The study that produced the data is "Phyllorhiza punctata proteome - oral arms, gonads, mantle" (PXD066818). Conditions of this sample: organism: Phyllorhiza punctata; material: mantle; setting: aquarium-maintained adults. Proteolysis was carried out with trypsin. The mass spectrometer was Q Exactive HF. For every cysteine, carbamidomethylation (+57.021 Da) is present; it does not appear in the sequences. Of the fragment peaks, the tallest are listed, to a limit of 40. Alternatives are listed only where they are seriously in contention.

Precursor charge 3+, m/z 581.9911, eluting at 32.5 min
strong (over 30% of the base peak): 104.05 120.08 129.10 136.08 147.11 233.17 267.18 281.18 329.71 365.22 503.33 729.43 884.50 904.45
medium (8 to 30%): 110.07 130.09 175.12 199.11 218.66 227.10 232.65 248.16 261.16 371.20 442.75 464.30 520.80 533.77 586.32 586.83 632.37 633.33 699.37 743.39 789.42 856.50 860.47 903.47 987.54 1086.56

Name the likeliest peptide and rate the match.
LPRPPPPEMPESLRK, secure

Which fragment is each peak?
immonium M: 104.05
y1-H2O: 129.10
y1-NH3: 130.09
y1: 147.11
b3-H2O++: 175.12
internal PE-CO: 199.11
internal PE: 227.10
b4++: 232.65
b5++: 281.18
b6++: 329.71
y6++: 365.22
b8++: 442.75
b4: 464.30
y4: 503.33
y5: 632.37
y6: 729.43
a8: 856.50
y7: 860.47
b8: 884.50
y9: 1086.56

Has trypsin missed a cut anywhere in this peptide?
Yes, 1; the enzyme did not cut after R14.

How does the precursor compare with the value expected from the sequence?
With a calculated m/z of 581.9907, the error comes to +0.8 ppm.

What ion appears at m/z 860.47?
m/z 860.47 is assigned as y7, that is, the last 7 residues (MPESLRK), charge 1+.